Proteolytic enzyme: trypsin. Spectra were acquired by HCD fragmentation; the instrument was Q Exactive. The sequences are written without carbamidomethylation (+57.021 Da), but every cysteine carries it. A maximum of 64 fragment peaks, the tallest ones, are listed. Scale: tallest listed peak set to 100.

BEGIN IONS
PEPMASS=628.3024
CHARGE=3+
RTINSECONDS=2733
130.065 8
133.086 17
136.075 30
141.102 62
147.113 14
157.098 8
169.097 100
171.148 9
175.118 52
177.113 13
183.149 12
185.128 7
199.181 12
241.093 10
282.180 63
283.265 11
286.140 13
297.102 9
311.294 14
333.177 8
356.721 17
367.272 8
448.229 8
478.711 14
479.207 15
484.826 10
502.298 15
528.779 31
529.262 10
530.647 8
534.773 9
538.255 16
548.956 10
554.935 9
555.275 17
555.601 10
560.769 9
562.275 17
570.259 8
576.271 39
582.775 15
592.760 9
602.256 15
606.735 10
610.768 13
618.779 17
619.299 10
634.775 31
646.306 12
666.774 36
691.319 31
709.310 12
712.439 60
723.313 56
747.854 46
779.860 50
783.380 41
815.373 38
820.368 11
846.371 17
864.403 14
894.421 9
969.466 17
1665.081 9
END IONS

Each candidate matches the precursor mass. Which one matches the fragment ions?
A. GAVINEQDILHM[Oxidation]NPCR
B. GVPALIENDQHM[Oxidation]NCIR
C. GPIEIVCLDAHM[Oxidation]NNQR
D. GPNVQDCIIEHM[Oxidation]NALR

Option: B; peptide: GVPALIENDQHM[Oxidation]NCIR. Matching the b and y ions to the spectrum gives 1 for A, 11 for B, 2 for C and 1 for D.

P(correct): 0.99
Annotation:
internal PAL: 282.18
y11++: 723.31
y1: 175.12
y12++: 779.86
y12-CH4SO++: 747.85
y13-CH4SO++: 783.38
y14+++: 576.27
y13++: 815.37
y10++: 666.77
y11-CH4SO++: 691.32
y10-CH4SO++: 634.78
y4: 562.28
y6: 846.37
y9++: 602.26
y7-NH3++: 479.21
y5: 709.31
b2: 157.10
y3: 448.23